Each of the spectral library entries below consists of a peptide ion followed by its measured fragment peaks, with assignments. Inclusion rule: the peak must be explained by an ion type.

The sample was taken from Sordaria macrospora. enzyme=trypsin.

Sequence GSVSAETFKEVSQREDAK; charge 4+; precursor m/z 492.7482
| 145.0606 | 13 | "b2+";
| 147.1126 | 15 | "y1+";
| 159.0764 | 19 | "internal SA";
| 159.1125 | 21 | "internal SV-CO";
| 173.0921 | 7 | "internal AE-CO";
| 187.1079 | 7 | "internal SV";
| 200.1392 | 6 | "y2-H2O+";
| 201.0874 | 6 | "internal AE";
| 218.1495 | 59 | "y2+";
| 226.1183 | 11 | "b3-H2O+";
| 531.2667 | 6 | "y9++";
| 546.6089 | 10 | "y14+++";
| 833.4063 | 14 | "y7+";
| 932.4722 | 22 | "y8+";
| 1061.5217 | 19 | "y9+";
| 1189.6110 | 23 | "y10+";
| 1336.6843 | 21 | "y11+";
| 1437.7303 | 44 | "y12+";
| 1548.7607 | 31 | "y13-H2O+";
| 1566.7710 | 39 | "y13+";
| 1637.8081 | 23 | "y14+";
| 1706.8203 | 6 | "y15-H2O+";
| 1724.8423 | 100 | "y15+";
| 1823.9081 | 8 | "y16+"
Certainty: 99%

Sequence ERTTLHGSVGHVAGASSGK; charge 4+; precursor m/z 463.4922
| 130.0865 | 18 | "y1-NH3+";
| 147.1127 | 10 | "y1+";
| 204.1344 | 12 | "y2+";
| 291.1647 | 14 | "y3+";
| 378.1952 | 8 | "y4+";
| 392.5351 | 6 | "b11+++";
| 441.7259 | 9 | "b8++";
| 506.2565 | 49 | "y6+";
| 519.7719 | 13 | "b10++";
| 573.3333 | 16 | "a5+";
| 577.2939 | 100 | "y7+";
| 601.3281 | 43 | "b5+";
| 676.3602 | 10 | "y8+";
| 1038.5386 | 42 | "b10+";
| 1147.5977 | 26 | "a11+";
| 1175.5826 | 28 | "b11+"
Certainty: 99%